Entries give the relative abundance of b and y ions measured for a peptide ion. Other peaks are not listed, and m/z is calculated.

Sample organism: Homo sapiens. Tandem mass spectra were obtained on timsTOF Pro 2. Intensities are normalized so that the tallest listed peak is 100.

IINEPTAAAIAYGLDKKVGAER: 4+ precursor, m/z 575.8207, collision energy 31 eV
330.195 97 y6²⁺
375.199 36 y3
432.220 52 y4
451.756 39 y8²⁺
508.298 32 y9²⁺
531.289 64 y5
536.809 100 y10²⁺
618.341 48 y11²⁺
653.859 89 y12²⁺
659.383 16 y6
710.401 28 y13²⁺
739.398 16 b7
745.920 40 y14²⁺
787.478 13 y7
810.436 15 b8
816.957 53 y16²⁺
821.446 31 b16²⁺
867.481 17 y17²⁺
881.473 56 b9
902.505 80 y8
963.538 99 b19²⁺
980.529 37 y19²⁺
1015.589 80 y9
1072.611 67 y10
1235.674 29 y11
1306.711 39 y12
1419.795 32 y13
1490.833 52 y14

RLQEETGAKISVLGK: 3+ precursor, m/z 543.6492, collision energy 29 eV
204.134 56 y2
317.218 60 y3
372.753 67 y7²⁺
379.196 9 b6²⁺
398.251 61 b3
408.271 41 y8²⁺
436.782 23 y9²⁺
487.306 100 y10²⁺
503.319 55 y5
507.272 49 b9²⁺
527.294 53 b4
551.827 61 y11²⁺
563.814 57 b10²⁺
607.330 23 b11²⁺
616.403 64 y6
656.336 60 b5
656.865 10 b12²⁺
680.378 10 y13²⁺
741.917 34 b14²⁺
744.498 11 y7
757.384 22 b6
814.405 36 b7
815.535 36 y8
872.556 44 y9
885.442 52 b8
973.604 24 y10
1013.537 49 b9

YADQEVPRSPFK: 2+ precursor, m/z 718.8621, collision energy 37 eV
235.108 51 b2
350.135 81 b3
391.234 75 y3
607.236 34 b5
634.367 32 y5
706.304 38 b6
731.420 100 y6
830.488 53 y7
959.531 38 y8
1046.490 31 b9
1202.616 91 y10

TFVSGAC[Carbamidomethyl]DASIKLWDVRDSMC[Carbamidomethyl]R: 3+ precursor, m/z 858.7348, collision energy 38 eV
249.123 33 b2
348.192 48 b3
435.224 21 b4
462.213 90 y7²⁺
553.222 8 y4
563.282 12 b6
833.414 40 y13²⁺
868.932 11 y14²⁺
923.419 53 y7
926.446 60 y15²⁺
1006.461 18 y16²⁺
1041.979 23 y17²⁺
1070.490 39 y18²⁺
1109.493 29 b11
1114.006 26 y19²⁺
1163.541 100 y20²⁺
1651.778 33 b15